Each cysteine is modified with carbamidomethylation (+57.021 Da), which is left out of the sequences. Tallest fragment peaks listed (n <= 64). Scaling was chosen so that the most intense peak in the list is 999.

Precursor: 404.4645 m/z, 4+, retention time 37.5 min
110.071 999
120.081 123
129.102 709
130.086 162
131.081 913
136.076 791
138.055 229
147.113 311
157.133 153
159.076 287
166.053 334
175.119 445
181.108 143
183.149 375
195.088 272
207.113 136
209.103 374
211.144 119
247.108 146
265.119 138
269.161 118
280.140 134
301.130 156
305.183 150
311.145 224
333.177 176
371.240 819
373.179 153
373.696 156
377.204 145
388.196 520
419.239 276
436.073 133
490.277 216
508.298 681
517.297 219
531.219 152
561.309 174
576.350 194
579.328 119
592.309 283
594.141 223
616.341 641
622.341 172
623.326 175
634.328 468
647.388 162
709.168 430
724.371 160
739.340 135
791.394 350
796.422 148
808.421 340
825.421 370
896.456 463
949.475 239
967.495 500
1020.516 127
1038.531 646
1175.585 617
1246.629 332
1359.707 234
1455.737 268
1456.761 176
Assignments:
* 110.071 = Imm-H
* 131.081 = a2
* 159.076 = b2
* 175.119 = y1
* 181.108 = internal-AH-CO
* 183.149 = internal-PI-CO
* 209.103 = internal-AH
* 211.144 = internal-PI
* 280.140 = internal-AHA
* 371.240 = y3
* 419.239 = internal-PIAH
* 490.277 = internal-PIAHA
* 508.298 = y4
* 561.309 = internal-PIAHAA
* 623.326 = y5
* 724.371 = y6
* 825.421 = y7
* 896.456 = y8
* 967.495 = y9
* 1020.516 = y10-H2O
* 1038.531 = y10
* 1175.585 = y11
* 1246.629 = y12
* 1359.707 = y13
* 1456.761 = y14
Proposed peptide: SAPIAHAAATTDHPVR
Estimated confidence: high, 99%
PTMs: none | Formula: C69H111N23O22 | Error: +0.9 ppm | Intensity explained: 49% | Bonds covered: 13 of 15 | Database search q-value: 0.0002 | Observed mass: 1613.829 Da | Termini: one end was not made by the enzyme | Stretches of unproven order: S1-A2, P14-V15

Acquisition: The digest was prepared with trypsin. The instrument used was Orbitrap Exploris 480.